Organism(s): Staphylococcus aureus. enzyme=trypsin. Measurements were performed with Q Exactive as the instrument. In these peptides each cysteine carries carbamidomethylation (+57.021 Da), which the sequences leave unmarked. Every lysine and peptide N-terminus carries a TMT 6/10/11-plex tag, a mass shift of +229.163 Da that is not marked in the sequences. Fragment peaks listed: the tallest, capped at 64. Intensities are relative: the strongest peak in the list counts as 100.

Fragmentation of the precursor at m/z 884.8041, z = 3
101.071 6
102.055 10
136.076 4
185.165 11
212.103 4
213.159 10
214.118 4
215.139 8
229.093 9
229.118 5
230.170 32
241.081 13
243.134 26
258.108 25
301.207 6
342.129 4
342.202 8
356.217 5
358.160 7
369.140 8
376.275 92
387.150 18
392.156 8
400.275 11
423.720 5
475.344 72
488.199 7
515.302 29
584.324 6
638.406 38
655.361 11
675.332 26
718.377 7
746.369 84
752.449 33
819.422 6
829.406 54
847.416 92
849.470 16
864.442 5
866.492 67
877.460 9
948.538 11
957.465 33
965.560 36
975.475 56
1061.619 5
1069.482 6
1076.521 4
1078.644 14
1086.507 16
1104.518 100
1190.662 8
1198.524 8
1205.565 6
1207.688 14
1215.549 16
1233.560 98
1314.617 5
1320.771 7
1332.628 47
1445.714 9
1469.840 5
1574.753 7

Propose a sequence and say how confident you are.
AVDCATQEEVIELVNNYVK - confident, 99%

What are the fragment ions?
101.071 -> imm. Q; 102.055 -> imm. E; 136.076 -> imm. Y; 185.165 -> internal VI-CO; 213.159 -> internal VI; 214.118 -> internal VN; 215.139 -> internal IE-CO; 229.093 -> internal NN; 229.118 -> internal EV; 230.170 -> cleaved tag; 243.134 -> internal IE; 258.108 -> internal QE; 301.207 -> b1; 342.202 -> internal EVI; 356.217 -> internal IEL; 358.160 -> internal EEV; 369.140 -> internal QEE-H2O; 376.275 -> y1; 387.150 -> internal QEE; 392.156 -> internal NNY; 400.275 -> b2; 475.344 -> y2; 488.199 -> internal TQEE; 515.302 -> b3; 638.406 -> y3; 675.332 -> b4; 718.377 -> a5; 746.369 -> b5; 752.449 -> y4; 819.422 -> a6; 829.406 -> b6-H2O; 847.416 -> b6; 849.470 -> y5-NH3; 866.492 -> y5; 948.538 -> y6-NH3; 957.465 -> b7-H2O; 965.560 -> y6; 975.475 -> b7; 1061.619 -> y7-NH3; 1076.521 -> a8; 1078.644 -> y7; 1086.507 -> b8-H2O; 1104.518 -> b8; 1190.662 -> y8-NH3; 1205.565 -> a9; 1207.688 -> y8; 1215.549 -> b9-H2O; 1233.560 -> b9; 1314.617 -> b10-H2O; 1320.771 -> y9; 1332.628 -> b10; 1445.714 -> b11; 1574.753 -> b12

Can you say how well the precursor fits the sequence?
The calculated m/z comes out at 884.8033, for an error of +0.9 ppm.

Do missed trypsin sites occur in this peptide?
None were missed.

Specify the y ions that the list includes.
y1, y2, y3, y4, y5, y6, y7, y8 and y9.

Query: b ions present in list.
b1, b2, b3, b4, b5, b6, b7, b8, b9, b10, b11 and b12.